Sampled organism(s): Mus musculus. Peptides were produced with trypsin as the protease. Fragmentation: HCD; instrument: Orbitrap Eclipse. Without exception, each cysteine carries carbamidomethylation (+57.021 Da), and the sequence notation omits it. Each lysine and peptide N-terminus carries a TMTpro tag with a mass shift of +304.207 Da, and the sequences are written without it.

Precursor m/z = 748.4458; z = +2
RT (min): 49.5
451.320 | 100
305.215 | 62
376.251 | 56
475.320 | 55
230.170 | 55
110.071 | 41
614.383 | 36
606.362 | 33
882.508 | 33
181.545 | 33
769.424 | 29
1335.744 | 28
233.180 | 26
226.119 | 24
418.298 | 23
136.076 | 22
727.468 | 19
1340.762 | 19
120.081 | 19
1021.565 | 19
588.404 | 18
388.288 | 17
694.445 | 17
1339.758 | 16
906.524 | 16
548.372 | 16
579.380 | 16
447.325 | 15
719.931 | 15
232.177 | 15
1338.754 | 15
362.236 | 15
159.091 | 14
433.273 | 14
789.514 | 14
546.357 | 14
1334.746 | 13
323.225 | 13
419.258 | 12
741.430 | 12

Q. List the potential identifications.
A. AVMYLYK
How sure: almost certain

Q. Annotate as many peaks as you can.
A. imm. Y at 136.076 | tag ion at 305.215 | b1 at 376.251 | a2 at 447.325 | y1 at 451.320 | b2 at 475.320 | b3 at 606.362 | y2 at 614.383 | y3 at 727.468 | a4 at 741.430 | b4 at 769.424 | b5 at 882.508 | y5 at 1021.565

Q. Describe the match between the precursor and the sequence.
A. +0.3 ppm, based on a calculated m/z of 748.4456.